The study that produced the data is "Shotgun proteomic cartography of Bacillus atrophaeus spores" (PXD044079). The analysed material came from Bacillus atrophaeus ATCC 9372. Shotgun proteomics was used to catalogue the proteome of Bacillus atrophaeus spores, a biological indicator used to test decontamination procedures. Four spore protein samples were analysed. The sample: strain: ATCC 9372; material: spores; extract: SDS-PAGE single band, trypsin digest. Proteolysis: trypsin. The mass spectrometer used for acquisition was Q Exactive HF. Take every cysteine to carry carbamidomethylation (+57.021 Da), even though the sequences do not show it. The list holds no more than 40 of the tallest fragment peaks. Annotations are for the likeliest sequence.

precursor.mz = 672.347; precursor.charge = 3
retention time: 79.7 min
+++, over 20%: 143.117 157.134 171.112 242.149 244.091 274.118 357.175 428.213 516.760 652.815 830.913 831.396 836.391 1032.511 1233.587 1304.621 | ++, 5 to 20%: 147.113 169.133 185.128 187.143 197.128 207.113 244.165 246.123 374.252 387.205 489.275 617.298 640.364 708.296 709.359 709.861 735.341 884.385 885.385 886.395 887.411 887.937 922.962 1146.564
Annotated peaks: 147.113 y(1) +K, 374.252 y(3) +AR, 489.275 y(4) +D, 735.341 y(6) +MD, 836.391 y(7) +T, 1032.511 y(9) +PV, 516.760 y(9)²⁺, 1146.564 y(10) +N, 1233.587 y(11) +S, 617.298 y(11)²⁺, 1304.621 y(12) +A, 652.815 y(12)²⁺, 709.359 y(13)²⁺ +L, 922.962 y(17)²⁺, 171.112 b(2) +AV, 242.149 b(3) +A, 143.117 a(2), 157.134 internal AI-CO, 169.133 internal PV-CO, 185.128 internal AI, 197.128 internal PV, 244.091 internal NE, 357.175 internal INE, 428.213 internal AINE, 709.861 y(13)²⁺ 13C
First choice: AVAINELASNPVTMDDARK 0.99
Modified residues: none
Protein match: Octanoyltransferase LipM (lipM, A0ABN3ZFJ4)
Position in protein: 216-234
Order taken from the database: A1-V2, I4-E6, P11-V12, M14-D15, A17-R18